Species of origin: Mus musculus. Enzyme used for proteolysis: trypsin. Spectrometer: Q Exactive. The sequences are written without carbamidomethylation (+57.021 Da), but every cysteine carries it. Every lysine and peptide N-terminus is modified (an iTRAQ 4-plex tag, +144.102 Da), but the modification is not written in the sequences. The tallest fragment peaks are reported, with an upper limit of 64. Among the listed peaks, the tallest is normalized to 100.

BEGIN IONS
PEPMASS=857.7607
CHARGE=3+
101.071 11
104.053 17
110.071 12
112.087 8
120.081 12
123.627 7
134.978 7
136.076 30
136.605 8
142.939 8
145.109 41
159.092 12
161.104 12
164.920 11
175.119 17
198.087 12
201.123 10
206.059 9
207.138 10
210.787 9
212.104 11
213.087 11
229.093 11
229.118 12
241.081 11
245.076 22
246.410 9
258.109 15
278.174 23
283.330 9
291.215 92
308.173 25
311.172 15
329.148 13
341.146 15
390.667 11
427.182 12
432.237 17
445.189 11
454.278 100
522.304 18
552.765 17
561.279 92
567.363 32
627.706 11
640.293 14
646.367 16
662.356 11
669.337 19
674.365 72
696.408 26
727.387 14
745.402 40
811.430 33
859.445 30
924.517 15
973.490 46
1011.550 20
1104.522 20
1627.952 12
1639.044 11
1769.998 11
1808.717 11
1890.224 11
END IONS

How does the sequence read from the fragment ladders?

In neutral form, the 3+ precursor at m/z 857.7607 has a mass of 2570.260 Da.

y ladder, starting at 19.018 for water plus a proton, read from the C-terminus:
y1 291.215: +272.197 = K(+144.10)
y2 454.278: +163.063 = Y
y3 567.363: +113.085 = L/I
y4 696.408: +129.045 = E
y5 811.430: +115.022 = D
y6 924.517: +113.087 = L/I
y7 1011.550: +87.033 = S
Beyond the last y ion, up to the whole peptide (MH+): 1559.72 = a gap (residues unknown)

Starting from a proton (1.007), the b series reads from the N-terminus:
b2 432.237: +431.230 = possibly M + R, or T + W, after taking off the terminal +144.10 (order not shown)
b3 561.279: +129.042 = E
b4 674.365: +113.086 = L/I
b5 745.402: +71.037 = A
b6 859.445: +114.043 = N
b7 973.490: +114.045 = N
b8 1104.522: +131.032 = M

Across the two ladders, b 1104.522 to the complement of y 1011.550: 456.20 = a gap (residues unknown)

Result: {431.230}ELANNM{456.20}SLDELYK, incomplete where a mass is shown. Any L could be I.

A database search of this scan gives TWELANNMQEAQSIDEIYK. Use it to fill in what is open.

431.230 Da is (itraq4)-TW, whose residues add up to 431.229.
456.20 Da is QEAQ, whose residues add up to 456.197.
Calculated mass 2570.257 Da; observed 2570.260 Da.

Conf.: 99%
Explained peaks: 291.215 y1 | 454.278 y2 | 567.363 y3 | 696.408 y4 | 811.430 y5 | 924.517 y6 | 1011.550 y7 | 432.237 b2 | 561.279 b3 | 674.365 b4 | 745.402 b5 | 859.445 b6 | 973.490 b7 | 1104.522 b8 | 727.387 b5-H2O | 646.367 a4 | 201.123 SI internal | 229.093 NN internal | 229.118 ID internal | 245.076 DE internal | 258.109 QE internal | 329.148 QEA internal | 101.071 imm(Q) | 104.053 imm(M) | 136.076 imm(Y) | 159.092 imm(W) | 145.109 whole tag